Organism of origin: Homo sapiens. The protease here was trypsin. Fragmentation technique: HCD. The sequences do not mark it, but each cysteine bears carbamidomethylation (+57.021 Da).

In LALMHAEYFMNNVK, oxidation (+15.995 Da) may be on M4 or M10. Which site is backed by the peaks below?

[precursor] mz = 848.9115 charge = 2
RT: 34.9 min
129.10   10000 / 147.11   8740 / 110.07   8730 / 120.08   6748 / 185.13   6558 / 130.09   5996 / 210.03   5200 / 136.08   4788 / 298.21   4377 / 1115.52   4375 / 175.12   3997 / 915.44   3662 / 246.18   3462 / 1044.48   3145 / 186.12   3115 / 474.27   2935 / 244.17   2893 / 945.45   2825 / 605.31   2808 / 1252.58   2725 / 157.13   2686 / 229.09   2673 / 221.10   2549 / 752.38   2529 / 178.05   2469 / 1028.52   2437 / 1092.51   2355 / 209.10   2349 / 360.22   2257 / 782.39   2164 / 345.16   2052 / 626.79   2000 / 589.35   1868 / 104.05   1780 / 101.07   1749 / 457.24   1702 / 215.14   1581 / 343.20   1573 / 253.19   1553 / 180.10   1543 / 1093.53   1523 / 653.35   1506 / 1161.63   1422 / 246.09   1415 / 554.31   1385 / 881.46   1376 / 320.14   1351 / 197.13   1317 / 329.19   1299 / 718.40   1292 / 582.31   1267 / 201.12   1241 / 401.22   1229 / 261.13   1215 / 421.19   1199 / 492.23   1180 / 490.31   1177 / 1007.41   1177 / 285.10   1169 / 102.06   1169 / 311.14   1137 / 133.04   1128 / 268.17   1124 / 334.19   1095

For y7+ at 915.44, y8+ at 1044.48 and y9+ at 1115.52, M4 gives a match and placement on M10 gives none. The modification sits at M4, so the peptide is LALM[+15.9949]HAEYFMNNVK.

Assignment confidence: 99%
Marked peaks:
ion	m/z
immonium E	102.06
immonium M	104.05
immonium H	110.07
immonium F	120.08
y1-H2O+	129.10
y1-NH3+	130.09
immonium Y	136.08
y1+	147.11
a2+	157.13
b2+	185.13
int(HA)	209.10
int(NN)	229.09
int(MN)	246.09
y2+	246.18
int(LM[+15.9949])	261.13
int(M[+15.9949]H)	285.10
b3+	298.21
int(YF)	311.14
y3-NH3+	343.20
y3+	360.22
y4-NH3+	457.24
y4+	474.27
a5+	554.31
b5+	582.31
y5+	605.31
y10++	626.79
b6+	653.35
b7-CH4SO+	718.40
y6+	752.38
b7+	782.39
y7+	915.44
b8+	945.45
b9-CH4SO+	1028.52
y8+	1044.48
b9+	1092.51
y9+	1115.52
y10+	1252.58